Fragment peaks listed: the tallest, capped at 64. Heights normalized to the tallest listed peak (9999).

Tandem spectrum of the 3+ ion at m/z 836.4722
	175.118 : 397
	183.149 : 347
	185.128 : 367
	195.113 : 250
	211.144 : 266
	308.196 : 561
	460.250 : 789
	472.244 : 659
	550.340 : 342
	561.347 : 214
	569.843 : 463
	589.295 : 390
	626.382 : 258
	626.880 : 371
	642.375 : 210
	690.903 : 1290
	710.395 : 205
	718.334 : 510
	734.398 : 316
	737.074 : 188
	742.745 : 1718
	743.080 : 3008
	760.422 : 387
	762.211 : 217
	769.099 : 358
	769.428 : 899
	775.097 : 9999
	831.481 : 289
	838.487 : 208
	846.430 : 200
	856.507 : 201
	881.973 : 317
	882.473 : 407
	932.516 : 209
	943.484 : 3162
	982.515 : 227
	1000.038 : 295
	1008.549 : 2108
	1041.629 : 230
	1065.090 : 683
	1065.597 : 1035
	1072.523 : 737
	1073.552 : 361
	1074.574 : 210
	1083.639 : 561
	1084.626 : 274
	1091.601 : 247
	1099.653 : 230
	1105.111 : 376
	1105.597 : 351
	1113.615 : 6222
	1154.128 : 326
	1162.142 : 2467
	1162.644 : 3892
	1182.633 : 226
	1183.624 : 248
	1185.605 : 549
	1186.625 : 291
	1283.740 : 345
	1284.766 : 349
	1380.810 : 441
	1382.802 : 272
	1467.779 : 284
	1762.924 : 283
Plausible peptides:
1) ALPPLPRPPTPK[Carbamidomethyl]LEPKEESPTR [75%]
2) something else [25%]
Measured neutral mass: 2506.395 Da
Interpreted peaks: 175.118 [y1], 185.128 [b2], 308.196 [internal LPP], 460.250 [y4], 472.244 [y8++], 561.347 [internal PPLPR], 589.295 [y5], 718.334 [y6], 734.398 [y12++], 742.745 [y19+++], 743.080 [y19+++ iso1], 775.097 [y20+++], 831.481 [b15++], 846.430 [y7], 881.973 [y15++], 882.473 [y15++ iso1], 943.484 [y8], 1000.038 [y17-NH3++], 1008.549 [y17++], 1065.090 [y18++], 1065.597 [y18++ iso1], 1072.523 [y9], 1105.111 [y19-NH3++], 1113.615 [y19++], 1162.142 [y20++], 1162.644 [y20++ iso1], 1185.605 [y10], 1467.779 [y12], 1762.924 [y15]

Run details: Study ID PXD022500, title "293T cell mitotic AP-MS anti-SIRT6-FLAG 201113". Sample source (organism): Homo sapiens. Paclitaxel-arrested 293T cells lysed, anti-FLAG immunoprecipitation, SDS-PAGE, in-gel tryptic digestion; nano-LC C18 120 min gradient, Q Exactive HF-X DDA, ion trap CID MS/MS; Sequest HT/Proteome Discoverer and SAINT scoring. Proteins were digested with trypsin. Fragmentation was carried out by HCD.